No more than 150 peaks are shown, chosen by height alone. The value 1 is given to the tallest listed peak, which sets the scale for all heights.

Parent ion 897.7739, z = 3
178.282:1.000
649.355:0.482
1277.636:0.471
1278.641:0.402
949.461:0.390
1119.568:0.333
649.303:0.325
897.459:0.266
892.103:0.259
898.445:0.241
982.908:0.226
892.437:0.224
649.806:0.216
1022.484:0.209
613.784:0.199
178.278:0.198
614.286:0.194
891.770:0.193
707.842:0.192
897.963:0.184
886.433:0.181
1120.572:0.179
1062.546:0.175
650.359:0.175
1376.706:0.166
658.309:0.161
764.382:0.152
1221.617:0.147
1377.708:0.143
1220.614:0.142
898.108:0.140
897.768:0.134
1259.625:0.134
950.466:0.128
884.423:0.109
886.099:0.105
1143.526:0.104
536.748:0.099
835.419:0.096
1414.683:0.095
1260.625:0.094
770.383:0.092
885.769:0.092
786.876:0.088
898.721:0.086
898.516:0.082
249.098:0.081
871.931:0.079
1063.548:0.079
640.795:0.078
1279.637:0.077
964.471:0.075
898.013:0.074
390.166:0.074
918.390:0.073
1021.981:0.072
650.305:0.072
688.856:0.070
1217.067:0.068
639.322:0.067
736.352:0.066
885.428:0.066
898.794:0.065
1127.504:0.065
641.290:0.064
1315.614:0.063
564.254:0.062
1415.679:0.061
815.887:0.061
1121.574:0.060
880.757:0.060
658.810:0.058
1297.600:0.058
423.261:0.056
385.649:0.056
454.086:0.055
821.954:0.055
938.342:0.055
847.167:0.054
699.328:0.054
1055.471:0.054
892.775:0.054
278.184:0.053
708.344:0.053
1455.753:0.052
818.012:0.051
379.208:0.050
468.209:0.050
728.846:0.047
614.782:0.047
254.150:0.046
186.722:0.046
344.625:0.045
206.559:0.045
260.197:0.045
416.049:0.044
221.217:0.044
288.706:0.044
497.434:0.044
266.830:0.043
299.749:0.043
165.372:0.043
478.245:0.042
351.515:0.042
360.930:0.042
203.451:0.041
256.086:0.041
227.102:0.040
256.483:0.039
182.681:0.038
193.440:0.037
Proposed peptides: {"QHLYEVNMGATAVGTGLNADPEYIK": 0.99}
Mods: none
Chemical formula: C118H183N31O39S
Calculated monoisotopic mass: 2690.3010 Da
Intensity explained: 64%
Bond coverage: 16 of 24
Source protein: Aspartate ammonia-lyase (ansB, P26899)
Taxon: Bacillus subtilis
Stretches of unproven order: Q1-L3, Y4-V6, M8-G9, T11-A12, P21-E22, I24-K25
Matched peaks: 649.355 [y5], 1277.636 [y12], 1278.641 [y12 M+1], 949.461 [y8], 1119.568 [y10], 649.303 [b12-H2O++], 892.103 [parent-H2O+++ M+1], 898.445 [parent+++ M+2], 892.437 [parent-H2O+++ M+2], 649.806 [b12-H2O++ M+1], 613.784 [b11-H2O++], 614.286 [b11-H2O++ M+1], 891.770 [parent-H2O+++], 707.842 [b13++], 1120.572 [y10 M+1], 1062.546 [y9], 650.359 [y5 M+1], 1376.706 [y13], 658.309 [b12++], 764.382 [y6], 1221.617 [y11 M+1], 1377.708 [y13 M+1], 1220.614 [y11], 898.108 [parent+++ M+1], 897.768 [parent+++], 1259.625 [y12-H2O], 950.466 [y8 M+1], 884.423 [b7], 1143.526 [b10], 536.748 [b9++], 835.419 [y7], 1414.683 [b13], 1260.625 [y12-H2O M+1], 770.383 [b6], 786.876 [b15++], 249.098 [b2-NH3], 871.931 [b17++], 1063.548 [y9 M+1], 1279.637 [y12 M+2], 964.471 [b19++], 390.166 [internal PEY], 1021.981 [b20++], 650.305 [b12-H2O++ M+2], 688.856 [y13++], 639.322 [y12++], 736.352 [b14++], 885.428 [b7 M+1], 1315.614 [b12], 1415.679 [b13 M+1], 1121.574 [y10 M+2], 658.810 [b12++ M+1], 1297.600 [b12-H2O], 423.261 [y3], 699.328 [b13-NH3++], 892.775 [parent-H2O+++ M+3], 708.344 [b13++ M+1], 379.208 [b3], 614.782 [b11-H2O++ M+2], 260.197 [y2], 227.102 [internal PE]

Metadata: Source organism: Bacillus subtilis subsp. subtilis str. 168. Conditions of this sample: strain: 168; material: cells, soluble proteome; treatment: in-cell crosslinking with DSSO; extract: crosslinked peptides enriched by cation exchange and size exclusion chromatography. Proteolysis: trypsin. The peptides were measured on Orbitrap Fusion Lumos.